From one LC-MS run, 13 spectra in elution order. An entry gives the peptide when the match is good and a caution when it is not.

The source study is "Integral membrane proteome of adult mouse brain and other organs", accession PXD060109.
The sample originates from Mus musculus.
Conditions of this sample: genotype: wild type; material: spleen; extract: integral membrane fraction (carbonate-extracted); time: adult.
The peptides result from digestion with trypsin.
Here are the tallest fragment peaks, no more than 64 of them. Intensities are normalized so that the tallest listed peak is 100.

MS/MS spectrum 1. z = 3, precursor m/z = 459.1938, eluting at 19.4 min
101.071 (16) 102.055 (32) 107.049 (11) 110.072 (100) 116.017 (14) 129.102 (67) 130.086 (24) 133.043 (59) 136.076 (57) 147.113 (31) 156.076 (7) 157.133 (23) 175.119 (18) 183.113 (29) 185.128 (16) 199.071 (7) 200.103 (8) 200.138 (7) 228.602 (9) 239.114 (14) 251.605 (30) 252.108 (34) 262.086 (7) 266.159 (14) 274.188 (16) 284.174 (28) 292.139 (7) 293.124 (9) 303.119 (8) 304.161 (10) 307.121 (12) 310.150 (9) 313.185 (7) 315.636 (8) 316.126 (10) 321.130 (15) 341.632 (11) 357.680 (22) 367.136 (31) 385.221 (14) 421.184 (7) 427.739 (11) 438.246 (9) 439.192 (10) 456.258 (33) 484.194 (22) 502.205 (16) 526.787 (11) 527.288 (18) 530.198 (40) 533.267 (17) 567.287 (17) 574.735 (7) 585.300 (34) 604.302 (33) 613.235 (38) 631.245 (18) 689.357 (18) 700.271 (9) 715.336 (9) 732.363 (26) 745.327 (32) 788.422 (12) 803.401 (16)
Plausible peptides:
1. HNSYT[Formyl]C[Carbamidomethyl]EATHK, probability 70%
2. [Formyl]-HNSYTC[Carbamidomethyl]EATHK, probability 10%
3. HNS[Formyl]YTC[Carbamidomethyl]EATHK, probability 10%
These differ only in where the modification sits.
Interpreted peaks for the first candidate:
ion	m/z
immonium E	102.06
immonium H	110.07
y1-H2O	129.10
y1-NH3	130.09
immonium C(cam)	133.04
immonium Y	136.08
y1	147.11
internal-TH	239.11
b4++	251.61
b2	252.11
y2-H2O	266.16
y2	284.17
internal-ATH-H2O	292.14
b5-H2O++	307.12
internal-ATH	310.15
b5++	316.13
b3-H2O	321.13
y3	385.22
y4-H2O	438.25
internal-EATH	439.19
y4	456.26
b4-H2O	484.19
b4	502.21
y5-H2O	567.29
y5	585.30
b5-H2O	613.24
b5	631.25
y6	745.33

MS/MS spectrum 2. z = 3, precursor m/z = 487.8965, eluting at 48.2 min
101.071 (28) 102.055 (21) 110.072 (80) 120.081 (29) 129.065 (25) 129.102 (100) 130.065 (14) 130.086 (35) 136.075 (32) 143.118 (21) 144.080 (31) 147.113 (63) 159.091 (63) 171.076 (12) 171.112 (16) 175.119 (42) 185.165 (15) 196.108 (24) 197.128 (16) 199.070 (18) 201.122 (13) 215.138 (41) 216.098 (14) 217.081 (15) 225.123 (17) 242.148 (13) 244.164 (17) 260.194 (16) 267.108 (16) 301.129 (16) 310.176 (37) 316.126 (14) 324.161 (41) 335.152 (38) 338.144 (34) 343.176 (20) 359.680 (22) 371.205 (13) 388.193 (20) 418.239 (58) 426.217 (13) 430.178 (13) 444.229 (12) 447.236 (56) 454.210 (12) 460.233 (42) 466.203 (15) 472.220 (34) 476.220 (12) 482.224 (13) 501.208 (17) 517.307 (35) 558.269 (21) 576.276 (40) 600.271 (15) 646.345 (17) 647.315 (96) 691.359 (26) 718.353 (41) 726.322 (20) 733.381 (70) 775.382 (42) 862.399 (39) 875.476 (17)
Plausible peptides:
1. [Formyl]-KWEQSGAAEHYK, probability 75%
2. K[Formyl]WEQSGAAEHYK, probability 10%
These differ only in where the modification sits.
Interpreted peaks for the first candidate:
ion	m/z
immonium Q	101.07
immonium E	102.06
immonium H	110.07
internal-GA	129.07
a1	129.10
y1-NH3	130.09
immonium Y	136.08
y1	147.11
immonium W	159.09
internal-QS	216.10
internal-EH	267.11
internal-HY	301.13
y2	310.18
y5++	324.16
b5-H2O++	335.15
internal-AEH	338.14
b2	343.18
y6++	359.68
y7++	388.19
a3	444.23
y3	447.24
b3-H2O	454.21
b3	472.22
parent-NH3+++	482.22
internal-AEHY	501.21
y4-H2O	558.27
y4	576.28
b4	600.27
y5	647.32
y6	718.35
b6-H2O	726.32
y7	775.38
y8	862.40

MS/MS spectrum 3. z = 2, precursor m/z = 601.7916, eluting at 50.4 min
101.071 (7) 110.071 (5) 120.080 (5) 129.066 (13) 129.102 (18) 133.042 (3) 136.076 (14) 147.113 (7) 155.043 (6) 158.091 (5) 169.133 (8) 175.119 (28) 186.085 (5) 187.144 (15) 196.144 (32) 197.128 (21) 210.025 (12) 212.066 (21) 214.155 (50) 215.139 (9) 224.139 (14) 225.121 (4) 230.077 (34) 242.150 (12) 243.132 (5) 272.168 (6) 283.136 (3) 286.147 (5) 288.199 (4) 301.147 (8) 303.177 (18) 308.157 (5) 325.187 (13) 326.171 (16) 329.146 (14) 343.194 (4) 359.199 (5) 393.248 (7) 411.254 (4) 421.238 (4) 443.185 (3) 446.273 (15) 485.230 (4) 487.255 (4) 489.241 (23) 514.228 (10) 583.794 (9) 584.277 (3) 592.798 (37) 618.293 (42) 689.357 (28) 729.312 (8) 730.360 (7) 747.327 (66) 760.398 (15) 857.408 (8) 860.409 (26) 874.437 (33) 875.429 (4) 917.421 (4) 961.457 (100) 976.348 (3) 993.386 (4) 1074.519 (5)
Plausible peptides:
1. [Formyl]-GSGVNAAGDGTIR, probability 80%
2. GS[Formyl]GVNAAGDGTIR, probability 10%
These differ only in where the modification sits.
Interpreted peaks for the first candidate:
ion	m/z
b2-H2O	155.04
y1-NH3	158.09
y1	175.12
b3-H2O	212.07
b3	230.08
y2	288.20
y6-NH3++	301.15
b4	329.15
b5	443.19
y4	446.27
y10++	487.26
b6	514.23
y7	689.36
y8	760.40
y9-NH3	857.41
y9	874.44

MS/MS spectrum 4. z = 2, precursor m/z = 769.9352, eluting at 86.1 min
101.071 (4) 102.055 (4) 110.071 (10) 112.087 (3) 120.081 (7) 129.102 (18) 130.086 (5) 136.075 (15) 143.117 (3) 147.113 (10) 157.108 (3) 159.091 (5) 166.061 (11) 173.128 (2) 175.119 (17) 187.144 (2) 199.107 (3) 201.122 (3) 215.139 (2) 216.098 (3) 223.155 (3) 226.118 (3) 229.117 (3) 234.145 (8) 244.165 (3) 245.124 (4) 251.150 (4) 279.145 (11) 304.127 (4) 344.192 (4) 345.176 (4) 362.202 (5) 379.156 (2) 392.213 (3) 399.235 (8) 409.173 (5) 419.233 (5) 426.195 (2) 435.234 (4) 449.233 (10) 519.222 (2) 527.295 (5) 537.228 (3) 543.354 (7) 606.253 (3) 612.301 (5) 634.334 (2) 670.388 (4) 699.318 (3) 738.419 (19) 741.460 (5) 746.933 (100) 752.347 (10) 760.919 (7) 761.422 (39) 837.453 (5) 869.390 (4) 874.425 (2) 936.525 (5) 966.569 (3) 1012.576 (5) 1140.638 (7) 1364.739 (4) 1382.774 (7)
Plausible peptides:
1. RLEQPNVVIS[Formyl]LSR, probability 80%
2. RLEQPNVVISLS[Formyl]R, probability 5%
These differ only in where the modification sits.
Interpreted peaks for the first candidate:
ion	m/z
immonium Q	101.07
immonium E	102.06
immonium R-NH3	112.09
y1-H2O	157.11
y1	175.12
y2-NH3	245.12
b3	399.24
b7++	419.23
b4	527.30
parent-NH3++	761.42
b7	837.45
b8	936.53
y9	1012.58
y10	1140.64
b12	1364.74
y12	1382.77

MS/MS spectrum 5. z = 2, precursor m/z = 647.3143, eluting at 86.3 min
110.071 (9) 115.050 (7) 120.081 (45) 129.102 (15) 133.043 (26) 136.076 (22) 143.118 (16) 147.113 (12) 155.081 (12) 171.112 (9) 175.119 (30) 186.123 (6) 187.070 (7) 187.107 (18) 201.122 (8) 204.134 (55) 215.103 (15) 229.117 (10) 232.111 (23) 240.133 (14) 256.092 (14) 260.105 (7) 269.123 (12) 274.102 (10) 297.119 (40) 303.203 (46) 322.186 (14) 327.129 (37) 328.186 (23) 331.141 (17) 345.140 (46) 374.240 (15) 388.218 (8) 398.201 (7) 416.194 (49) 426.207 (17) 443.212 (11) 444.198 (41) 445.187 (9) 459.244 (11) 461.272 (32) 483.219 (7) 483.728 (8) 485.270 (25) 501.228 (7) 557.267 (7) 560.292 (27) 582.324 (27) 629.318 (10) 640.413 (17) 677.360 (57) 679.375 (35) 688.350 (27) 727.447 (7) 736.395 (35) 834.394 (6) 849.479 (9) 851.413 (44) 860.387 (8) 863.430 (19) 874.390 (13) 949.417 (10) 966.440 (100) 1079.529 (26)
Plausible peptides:
1. [Formyl]-SVIDYQTHFR, probability 60%
2. S[Formyl]VIDYQTHFR, probability 25%
These differ only in where the modification sits.
Interpreted peaks for the first candidate:
ion	m/z
immonium H	110.07
immonium F	120.08
immonium Y	136.08
y1	175.12
a2	187.11
b2	215.10
y2	322.19
b3	328.19
y6++	426.21
b4	443.21
y3	459.24
y7++	483.73
y4	560.29
y5	688.35
y6-NH3	834.39
y6	851.41
y7-NH3	949.42
y7	966.44
y8	1079.53

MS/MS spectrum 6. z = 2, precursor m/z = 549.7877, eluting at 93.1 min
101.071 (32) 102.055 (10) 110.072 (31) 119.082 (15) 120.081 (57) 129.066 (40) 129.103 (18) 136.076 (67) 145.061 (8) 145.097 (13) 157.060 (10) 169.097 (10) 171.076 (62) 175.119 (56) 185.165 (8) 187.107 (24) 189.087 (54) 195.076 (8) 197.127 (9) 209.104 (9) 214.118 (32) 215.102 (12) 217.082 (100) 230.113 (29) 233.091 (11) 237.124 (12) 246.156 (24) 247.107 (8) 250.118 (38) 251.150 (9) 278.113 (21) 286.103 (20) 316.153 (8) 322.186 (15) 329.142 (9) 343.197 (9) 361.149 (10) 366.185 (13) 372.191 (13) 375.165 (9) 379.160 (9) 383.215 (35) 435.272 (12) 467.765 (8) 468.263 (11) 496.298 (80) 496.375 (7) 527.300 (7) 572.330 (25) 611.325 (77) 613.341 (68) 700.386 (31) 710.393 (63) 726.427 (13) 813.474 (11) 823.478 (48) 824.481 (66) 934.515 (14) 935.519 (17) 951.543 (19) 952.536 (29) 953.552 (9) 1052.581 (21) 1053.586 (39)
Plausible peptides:
1. [Formyl]-QEIQHLFR, probability 65%
Interpreted peaks:
ion	m/z
immonium Q	101.07
immonium E	102.06
immonium H	110.07
immonium F	120.08
a1	129.07
b1	157.06
y1	175.12
b2	286.10
y2	322.19
y3	435.27
y4	572.33
y5	700.39
y6	813.47

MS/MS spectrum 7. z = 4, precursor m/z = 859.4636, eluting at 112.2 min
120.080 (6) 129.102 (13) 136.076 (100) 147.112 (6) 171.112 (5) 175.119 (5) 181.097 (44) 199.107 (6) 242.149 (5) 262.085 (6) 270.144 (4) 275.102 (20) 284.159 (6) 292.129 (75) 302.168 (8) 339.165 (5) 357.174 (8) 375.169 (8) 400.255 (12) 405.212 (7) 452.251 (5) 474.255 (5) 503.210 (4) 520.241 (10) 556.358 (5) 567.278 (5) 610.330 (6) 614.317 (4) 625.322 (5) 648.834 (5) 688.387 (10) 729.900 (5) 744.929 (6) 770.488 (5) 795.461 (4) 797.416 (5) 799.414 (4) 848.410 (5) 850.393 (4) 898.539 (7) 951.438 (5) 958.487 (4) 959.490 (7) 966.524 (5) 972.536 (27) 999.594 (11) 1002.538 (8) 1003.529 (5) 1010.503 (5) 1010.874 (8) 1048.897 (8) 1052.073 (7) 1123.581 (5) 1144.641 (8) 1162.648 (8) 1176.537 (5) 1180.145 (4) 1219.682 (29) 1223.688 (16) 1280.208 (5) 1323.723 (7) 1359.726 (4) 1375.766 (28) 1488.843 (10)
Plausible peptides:
1. YQLDPTASISAK[Carbamidomethyl]VNNSSLIGVGYTQTLRPGVK, probability 75%
Interpreted peaks:
ion	m/z
y1-H2O	129.10
immonium Y	136.08
y1	147.11
internal-IG	171.11
internal-PT-H2O	181.10
internal-PT	199.11
internal-QL	242.15
internal-PTA	270.14
b2-NH3	275.10
b2	292.13
internal-QLD	357.17
y4	400.26
b3	405.21
b4-NH3	503.21
b4	520.24
y5	556.36
y13++	688.39
y14++	744.93
y7	770.49
y8	898.54
y28+++	972.54
y9	999.59
y19++	1002.54
y29+++	1010.87
y20++	1052.07
y21++	1144.64
y10	1162.65
y22++	1180.15
y11	1219.68
y23++	1223.69
y24++	1280.21
y25++	1323.72
y13	1375.77
y14	1488.84

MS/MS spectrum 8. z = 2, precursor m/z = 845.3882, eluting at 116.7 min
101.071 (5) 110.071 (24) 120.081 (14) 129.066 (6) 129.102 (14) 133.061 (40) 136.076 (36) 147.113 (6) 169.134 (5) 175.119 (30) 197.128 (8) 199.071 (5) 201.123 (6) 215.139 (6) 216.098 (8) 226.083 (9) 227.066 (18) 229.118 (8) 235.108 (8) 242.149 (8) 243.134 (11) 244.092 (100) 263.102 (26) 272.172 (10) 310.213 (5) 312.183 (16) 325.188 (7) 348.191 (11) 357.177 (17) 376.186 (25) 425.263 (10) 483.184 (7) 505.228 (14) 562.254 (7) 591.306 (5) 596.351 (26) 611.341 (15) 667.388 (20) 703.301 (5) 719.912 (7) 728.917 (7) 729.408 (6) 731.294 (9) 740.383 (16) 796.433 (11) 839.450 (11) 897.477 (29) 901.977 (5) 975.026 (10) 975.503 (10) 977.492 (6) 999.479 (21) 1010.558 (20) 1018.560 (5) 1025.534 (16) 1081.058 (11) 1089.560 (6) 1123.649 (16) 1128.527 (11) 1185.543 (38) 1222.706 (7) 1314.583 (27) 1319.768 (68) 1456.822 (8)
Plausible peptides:
1. [Formyl]-AYLEGEC[Carbamidomethyl]VEWLHR, probability 85%
Intensity explained: 35%
Cleavages seen: 11 of 12
Interpreted peaks:
ion	m/z
immonium H	110.07
immonium Y	136.08
y1	175.12
a2	235.11
b2	263.10
y2	312.18
a3	348.19
b3	376.19
y3	425.26
b4	505.23
b5	562.25
y4	611.34
y5	740.38
y6	839.45
y7	999.48
y8	1128.53
y9	1185.54
y10	1314.58

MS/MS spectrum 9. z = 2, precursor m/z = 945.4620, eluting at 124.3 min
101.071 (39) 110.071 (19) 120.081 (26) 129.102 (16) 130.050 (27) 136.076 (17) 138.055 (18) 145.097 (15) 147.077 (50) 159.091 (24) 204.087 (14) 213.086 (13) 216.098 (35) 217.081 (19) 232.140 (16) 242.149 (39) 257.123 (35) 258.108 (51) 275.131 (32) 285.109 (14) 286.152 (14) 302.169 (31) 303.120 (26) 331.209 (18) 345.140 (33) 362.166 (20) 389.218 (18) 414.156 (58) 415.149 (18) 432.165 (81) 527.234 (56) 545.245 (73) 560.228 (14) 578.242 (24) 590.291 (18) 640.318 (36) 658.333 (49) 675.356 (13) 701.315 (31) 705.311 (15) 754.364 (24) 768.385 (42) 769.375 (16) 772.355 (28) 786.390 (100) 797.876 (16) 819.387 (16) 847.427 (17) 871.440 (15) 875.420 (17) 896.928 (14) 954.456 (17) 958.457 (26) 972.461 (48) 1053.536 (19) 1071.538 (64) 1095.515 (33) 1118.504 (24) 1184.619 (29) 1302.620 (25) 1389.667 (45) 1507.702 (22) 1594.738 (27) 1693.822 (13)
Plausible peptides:
1. [Formyl]-HHEILQWVLQTDSQQ, probability 90%
Intensity explained: 65%
Cleavages seen: 12 of 14
Interpreted peaks:
ion	m/z
immonium Q	101.07
immonium H	110.07
y1-NH3	130.05
y1	147.08
immonium W	159.09
internal-SQ	216.10
internal-TD	217.08
internal-LQ	242.15
y2-H2O	257.12
y2-NH3	258.11
y2	275.13
b2-H2O	285.11
b2	303.12
y3-NH3	345.14
y3	362.17
b3-H2O	414.16
b3	432.17
b4-H2O	527.23
b4	545.25
y5-H2O	560.23
y5	578.24
b5-H2O	640.32
b5	658.33
b6-H2O	768.39
b6-NH3	769.38
b6	786.39
y7	819.39
b7-H2O	954.46
b7	972.46
b8-H2O	1053.54
b8	1071.54
b9	1184.62

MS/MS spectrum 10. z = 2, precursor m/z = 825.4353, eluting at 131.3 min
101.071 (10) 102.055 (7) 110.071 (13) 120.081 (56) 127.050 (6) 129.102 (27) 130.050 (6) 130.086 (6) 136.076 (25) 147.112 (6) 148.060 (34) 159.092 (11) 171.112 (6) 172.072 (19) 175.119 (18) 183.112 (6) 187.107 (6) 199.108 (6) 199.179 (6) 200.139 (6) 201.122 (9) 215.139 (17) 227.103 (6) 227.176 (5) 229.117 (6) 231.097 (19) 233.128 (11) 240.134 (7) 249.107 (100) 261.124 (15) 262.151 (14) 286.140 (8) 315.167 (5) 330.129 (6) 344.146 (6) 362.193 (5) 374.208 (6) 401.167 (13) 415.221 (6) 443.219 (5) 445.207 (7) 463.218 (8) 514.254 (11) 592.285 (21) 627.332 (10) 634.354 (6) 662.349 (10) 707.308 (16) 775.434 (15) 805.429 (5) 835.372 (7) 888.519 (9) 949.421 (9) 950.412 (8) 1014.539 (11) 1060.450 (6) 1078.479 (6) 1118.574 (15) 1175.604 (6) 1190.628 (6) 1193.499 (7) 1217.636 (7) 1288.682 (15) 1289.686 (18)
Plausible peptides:
1. AKDFSLILDDVAITE, probability 99%
Intensity explained: 56%
Cleavages seen: 10 of 14
Interpreted peaks:
ion	m/z
immonium E	102.06
immonium F	120.08
y1-H2O	130.05
y1	148.06
internal-VA	171.11
b2-NH3	183.11
internal-LI-CO	199.18
b2	200.14
internal-SL	201.12
internal-IT	215.14
internal-LI	227.18
internal-LD	229.12
y2-H2O	231.10
y2	249.11
internal-DVA	286.14
b3	315.17
internal-DDV	330.13
internal-LDD	344.15
y3	362.19
internal-DDVA	401.17
y4-H2O	415.22
b4-NH3	445.21
internal-DFSL	463.22
a6	634.35
b6	662.35
b7	775.43
b8	888.52
b10	1118.57
b11	1217.64
b12	1288.68
b12 isotope	1289.69

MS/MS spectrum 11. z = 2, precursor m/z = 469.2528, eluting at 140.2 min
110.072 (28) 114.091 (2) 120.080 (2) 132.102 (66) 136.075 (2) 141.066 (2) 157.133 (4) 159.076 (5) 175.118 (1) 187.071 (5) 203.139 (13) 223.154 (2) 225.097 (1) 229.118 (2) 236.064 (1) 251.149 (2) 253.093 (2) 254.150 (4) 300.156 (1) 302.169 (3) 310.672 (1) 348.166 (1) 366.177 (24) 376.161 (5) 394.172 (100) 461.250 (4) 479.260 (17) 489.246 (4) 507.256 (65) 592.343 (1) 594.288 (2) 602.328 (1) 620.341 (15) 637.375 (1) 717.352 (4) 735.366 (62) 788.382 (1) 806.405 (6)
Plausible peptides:
1. [Formyl]-IDHILDAL, probability 50%
Interpreted peaks:
ion	m/z
immonium H	110.07
a1	114.09
y1	132.10
internal-DA-CO	159.08
internal-DA	187.07
y2	203.14
internal-HI-CO	223.15
internal-DH-CO	225.10
a2	229.12
internal-HI	251.15
internal-DH	253.09
y3-H2O	300.16
b5++	310.67
a3	366.18
b3-H2O	376.16
b3	394.17
a4	479.26
b4-H2O	489.25
b4	507.26
a5	592.34
b5-H2O	602.33
b5	620.34
b6-H2O	717.35
b6	735.37
b7	806.41

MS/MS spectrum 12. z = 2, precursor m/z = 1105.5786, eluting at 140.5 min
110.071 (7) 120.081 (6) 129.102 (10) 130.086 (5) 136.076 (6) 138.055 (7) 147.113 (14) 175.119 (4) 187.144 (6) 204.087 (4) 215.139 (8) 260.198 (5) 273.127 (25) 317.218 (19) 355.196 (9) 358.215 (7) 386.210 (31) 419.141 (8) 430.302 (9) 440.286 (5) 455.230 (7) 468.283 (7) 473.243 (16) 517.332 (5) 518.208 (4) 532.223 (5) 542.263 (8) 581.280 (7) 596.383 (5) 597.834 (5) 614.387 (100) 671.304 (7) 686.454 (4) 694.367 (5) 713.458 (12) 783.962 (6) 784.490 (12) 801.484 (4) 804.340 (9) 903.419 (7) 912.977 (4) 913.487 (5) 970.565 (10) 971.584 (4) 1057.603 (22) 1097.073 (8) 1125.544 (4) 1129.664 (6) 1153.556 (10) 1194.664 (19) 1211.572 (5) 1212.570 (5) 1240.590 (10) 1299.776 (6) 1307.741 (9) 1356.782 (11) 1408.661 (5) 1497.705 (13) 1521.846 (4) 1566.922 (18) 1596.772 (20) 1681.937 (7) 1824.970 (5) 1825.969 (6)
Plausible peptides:
1. [Formyl]-MLISSEDVLHSWAVPSLGLK, probability 85%
Intensity explained: 75%
Cleavages seen: 17 of 19
Interpreted peaks:
ion	m/z
immonium H	110.07
y1-H2O	129.10
y1-NH3	130.09
y1	147.11
y2	260.20
b2	273.13
y3	317.22
internal-AVPS	355.20
a3	358.22
b3	386.21
internal-SSED	419.14
y4	430.30
b4-H2O	455.23
internal-PSLGL	468.28
b4	473.24
y5	517.33
b5-H2O	542.26
y6-H2O	596.38
y11++	597.83
y6	614.39
b6-H2O	671.30
y7	713.46
y8	784.49
b7	804.34
b8	903.42
y17++	912.98
y9	970.57
y10	1057.60
parent-NH3++	1097.07
b10	1153.56
y11	1194.66
b11	1240.59
y12	1307.74
b12-H2O	1408.66
b13	1497.71
y14	1521.85
b14	1596.77

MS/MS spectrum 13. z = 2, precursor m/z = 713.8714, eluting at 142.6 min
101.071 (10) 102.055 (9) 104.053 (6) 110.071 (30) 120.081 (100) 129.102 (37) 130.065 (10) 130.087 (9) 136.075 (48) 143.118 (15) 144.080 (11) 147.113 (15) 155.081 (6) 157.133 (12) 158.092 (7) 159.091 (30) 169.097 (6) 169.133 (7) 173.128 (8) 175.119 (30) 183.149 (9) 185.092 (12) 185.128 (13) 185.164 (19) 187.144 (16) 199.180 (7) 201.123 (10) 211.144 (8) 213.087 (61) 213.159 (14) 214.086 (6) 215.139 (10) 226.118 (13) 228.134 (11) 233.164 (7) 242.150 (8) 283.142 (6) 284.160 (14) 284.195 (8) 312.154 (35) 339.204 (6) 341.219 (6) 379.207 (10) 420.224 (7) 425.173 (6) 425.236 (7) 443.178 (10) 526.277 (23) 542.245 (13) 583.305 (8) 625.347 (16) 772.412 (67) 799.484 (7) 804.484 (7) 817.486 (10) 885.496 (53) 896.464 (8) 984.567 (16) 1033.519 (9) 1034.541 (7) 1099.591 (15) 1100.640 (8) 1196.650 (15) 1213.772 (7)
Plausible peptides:
1. [Formyl]-TTPDVIFVFGFR, probability 80%
2. TT[Formyl]PDVIFVFGFR, probability 5%
These differ only in where the modification sits.
Interpreted peaks for the first candidate:
ion	m/z
a1	102.06
immonium F	120.08
y1-NH3	158.09
y1	175.12
internal-VI-CO	185.16
b2-H2O	213.09
internal-VI	213.16
internal-PDV	312.15
y3	379.21
b4-H2O	425.17
internal-PDVI	425.24
b4	443.18
y4	526.28
b5	542.25
y5	625.35
y6	772.41
y7	885.50
y8	984.57
y9	1099.59
y10	1196.65